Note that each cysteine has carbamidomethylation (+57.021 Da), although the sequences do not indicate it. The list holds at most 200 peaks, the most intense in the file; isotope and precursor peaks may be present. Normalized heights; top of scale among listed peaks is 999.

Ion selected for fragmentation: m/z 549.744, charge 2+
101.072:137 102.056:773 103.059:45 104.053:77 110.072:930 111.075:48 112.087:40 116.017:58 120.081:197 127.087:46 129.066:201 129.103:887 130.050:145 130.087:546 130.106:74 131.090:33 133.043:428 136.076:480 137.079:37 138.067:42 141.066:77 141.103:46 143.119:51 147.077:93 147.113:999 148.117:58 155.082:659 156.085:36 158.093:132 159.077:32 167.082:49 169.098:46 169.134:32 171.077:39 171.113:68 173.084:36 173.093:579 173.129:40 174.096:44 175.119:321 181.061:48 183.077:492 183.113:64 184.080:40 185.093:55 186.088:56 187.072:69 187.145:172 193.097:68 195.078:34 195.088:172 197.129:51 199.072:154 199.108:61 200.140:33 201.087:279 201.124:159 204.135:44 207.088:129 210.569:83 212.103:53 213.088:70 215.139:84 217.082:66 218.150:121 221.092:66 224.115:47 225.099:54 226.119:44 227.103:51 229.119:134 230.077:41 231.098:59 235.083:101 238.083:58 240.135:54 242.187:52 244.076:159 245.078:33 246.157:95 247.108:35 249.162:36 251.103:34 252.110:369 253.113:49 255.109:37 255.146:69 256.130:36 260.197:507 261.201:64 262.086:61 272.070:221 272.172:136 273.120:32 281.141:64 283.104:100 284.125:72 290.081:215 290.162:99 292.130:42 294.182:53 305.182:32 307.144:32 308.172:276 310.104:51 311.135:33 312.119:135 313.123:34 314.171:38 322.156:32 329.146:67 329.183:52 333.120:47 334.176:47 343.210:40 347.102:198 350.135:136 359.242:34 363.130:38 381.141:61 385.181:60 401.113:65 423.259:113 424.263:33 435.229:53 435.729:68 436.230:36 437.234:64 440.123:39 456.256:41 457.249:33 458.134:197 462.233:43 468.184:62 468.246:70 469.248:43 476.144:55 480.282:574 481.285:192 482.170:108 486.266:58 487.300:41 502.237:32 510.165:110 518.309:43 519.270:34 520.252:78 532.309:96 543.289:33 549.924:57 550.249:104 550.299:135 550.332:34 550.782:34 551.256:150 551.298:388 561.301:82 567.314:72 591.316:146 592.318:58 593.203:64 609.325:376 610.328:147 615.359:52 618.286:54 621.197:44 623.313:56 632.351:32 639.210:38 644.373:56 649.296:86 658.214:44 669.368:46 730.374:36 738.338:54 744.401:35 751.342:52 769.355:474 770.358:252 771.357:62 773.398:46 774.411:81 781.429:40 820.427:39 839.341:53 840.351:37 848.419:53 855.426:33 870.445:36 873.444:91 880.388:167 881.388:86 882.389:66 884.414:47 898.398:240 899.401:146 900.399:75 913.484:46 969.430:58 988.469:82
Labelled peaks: y1 (147.113); y2 (260.197); y3 (423.259); y4 (480.282); y5 (609.325); y6 (769.355); y6++ (385.181); y7 (898.398); y8 (969.430); b2 (201.087); y1-H2O (129.103); y1-NH3 (130.087); y2-H2O (242.187); y5-H2O (591.316); y6-H2O (751.342); y7-H2O (880.388); b2-H2O (183.077); b3-H2O (312.119); b6-H2O (658.214); a1 (102.056); a2 (173.093); internal-GYI (334.176); internal-CEG (347.102); internal-EGY (350.135); internal-ECEG (476.144); internal-CEGY (510.165); immonium C(cam) (133.043); immonium Y (136.076); a1 isotope (103.059); y1-H2O isotope (130.106); y1-NH3 isotope (131.090); immonium Y isotope (137.079); y1 isotope (148.117); a2 isotope (174.096); b2-H2O isotope (184.080); y2 isotope (261.201); b3-H2O isotope (313.123); y3 isotope (424.263); y4 isotope (481.285); y5-H2O isotope (592.318); y5 isotope (610.328); y6 isotope (770.358); y6 2nd isotope (771.357); y7-H2O isotope (881.388); y7-H2O 2nd isotope (882.389); y7 isotope (899.401); y7 2nd isotope (900.399)
Peptide call: EAECEGYIK 0.99
Modifications: only the fixed ones
Molecular formula: C46H71N11O18S
Calculated monoisotopic mass: 1097.4699 Da
Explained intensity: 45%
Bonds covered: 8 of 8
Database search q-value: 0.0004
Order not shown by the fragments: none

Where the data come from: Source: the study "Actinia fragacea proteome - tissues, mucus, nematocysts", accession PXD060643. The sample under study is from Actinia fragacea. Sample conditions: extract: SDT buffer protein extract, trypsin digest. Digestion was done with trypsin. MS instrument: Q Exactive HF | fragmentation: HCD.